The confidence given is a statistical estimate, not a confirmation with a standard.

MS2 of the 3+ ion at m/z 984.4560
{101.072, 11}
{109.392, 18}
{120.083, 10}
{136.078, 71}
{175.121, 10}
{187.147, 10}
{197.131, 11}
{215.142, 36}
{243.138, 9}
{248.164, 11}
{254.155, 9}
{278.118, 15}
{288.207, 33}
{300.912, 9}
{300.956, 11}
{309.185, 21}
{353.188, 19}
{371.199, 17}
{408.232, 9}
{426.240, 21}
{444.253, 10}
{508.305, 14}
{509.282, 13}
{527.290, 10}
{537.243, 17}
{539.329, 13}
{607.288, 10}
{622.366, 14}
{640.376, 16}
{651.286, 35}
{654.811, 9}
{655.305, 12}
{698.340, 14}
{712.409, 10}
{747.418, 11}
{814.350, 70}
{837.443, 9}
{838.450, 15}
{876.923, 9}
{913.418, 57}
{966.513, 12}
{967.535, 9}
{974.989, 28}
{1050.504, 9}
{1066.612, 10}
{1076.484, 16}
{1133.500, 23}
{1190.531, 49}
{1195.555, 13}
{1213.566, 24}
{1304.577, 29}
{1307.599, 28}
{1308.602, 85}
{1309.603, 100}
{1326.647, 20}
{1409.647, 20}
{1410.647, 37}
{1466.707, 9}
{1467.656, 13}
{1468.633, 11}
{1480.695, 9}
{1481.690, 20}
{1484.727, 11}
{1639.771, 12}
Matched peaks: 136.078 is Y immonium; 814.350 is y6; 913.418 is y7; 1190.531 is y10; 215.142 is a2; 651.286 is y5; 1304.577 is y11; 1213.566 is b10; 1133.500 is y9; 1326.647 is b11; 353.188 is b3-H2O; 371.199 is b3; 537.243 is y4; 1076.484 is y8; 278.118 is YN internal; 698.340 is b12-H2O²⁺; 1467.656 is y12; 1195.555 is b10-H2O; 1484.727 is b13; 248.164 is y2; 101.072 is Q immonium; 607.288 is b10²⁺; 1466.707 is b13-H2O; 243.138 is b2; 1050.504 is b9
Peptide call: ELQLEQHN[Deamidated]GYISAYNGGYVYNC[Carbamidomethyl]ETK (0.90)
PTMs: deamidation on N8 and carbamidomethylation on C22
Matched intensity: 46%
Source protein: Cof-type HAD-IIB family hydrolase (BTBSAS_40133, A0A291KEW8)
Residues: 55-79
Observed mass: 2950.346 Da

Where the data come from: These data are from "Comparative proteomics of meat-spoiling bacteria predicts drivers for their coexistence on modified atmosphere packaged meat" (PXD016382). The protease used was trypsin. Note that the data were acquired on Q Exactive HF-X with HCD fragmentation.